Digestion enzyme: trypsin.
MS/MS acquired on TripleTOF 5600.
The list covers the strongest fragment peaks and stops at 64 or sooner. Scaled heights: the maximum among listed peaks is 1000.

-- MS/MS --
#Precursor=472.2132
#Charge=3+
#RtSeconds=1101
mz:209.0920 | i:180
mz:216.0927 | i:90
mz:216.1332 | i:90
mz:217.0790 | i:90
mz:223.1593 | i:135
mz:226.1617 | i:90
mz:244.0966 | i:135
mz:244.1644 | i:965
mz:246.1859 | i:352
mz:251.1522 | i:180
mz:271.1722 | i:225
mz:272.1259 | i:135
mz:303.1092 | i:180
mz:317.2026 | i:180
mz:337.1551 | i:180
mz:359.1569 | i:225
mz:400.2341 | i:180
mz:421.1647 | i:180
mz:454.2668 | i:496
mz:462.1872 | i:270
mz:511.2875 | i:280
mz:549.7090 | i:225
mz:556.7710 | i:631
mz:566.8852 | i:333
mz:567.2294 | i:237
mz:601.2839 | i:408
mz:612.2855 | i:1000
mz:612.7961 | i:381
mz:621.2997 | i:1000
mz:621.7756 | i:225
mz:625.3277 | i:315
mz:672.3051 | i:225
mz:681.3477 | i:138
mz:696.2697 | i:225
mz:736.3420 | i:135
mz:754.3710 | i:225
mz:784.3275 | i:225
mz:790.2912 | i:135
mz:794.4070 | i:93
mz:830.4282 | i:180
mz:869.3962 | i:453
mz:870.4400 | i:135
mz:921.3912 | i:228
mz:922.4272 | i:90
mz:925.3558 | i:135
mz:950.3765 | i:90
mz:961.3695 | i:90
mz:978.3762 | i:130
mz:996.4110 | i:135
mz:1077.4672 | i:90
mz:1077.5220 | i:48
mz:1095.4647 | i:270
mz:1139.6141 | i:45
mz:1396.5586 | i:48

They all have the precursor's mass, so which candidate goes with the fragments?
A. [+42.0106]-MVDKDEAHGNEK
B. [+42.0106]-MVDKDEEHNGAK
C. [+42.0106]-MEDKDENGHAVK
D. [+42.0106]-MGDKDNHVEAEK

Answer: C

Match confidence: near certain, 99%
Annotation: y11-H2O++ = 612.2855; y11++ = 621.2997; y10++ = 556.7710; y8 = 869.3962; y2 = 246.1859; y7 = 754.3710; internal-DKD = 359.1569; b9++ = 549.7090; b6 = 790.2912; b8 = 961.3695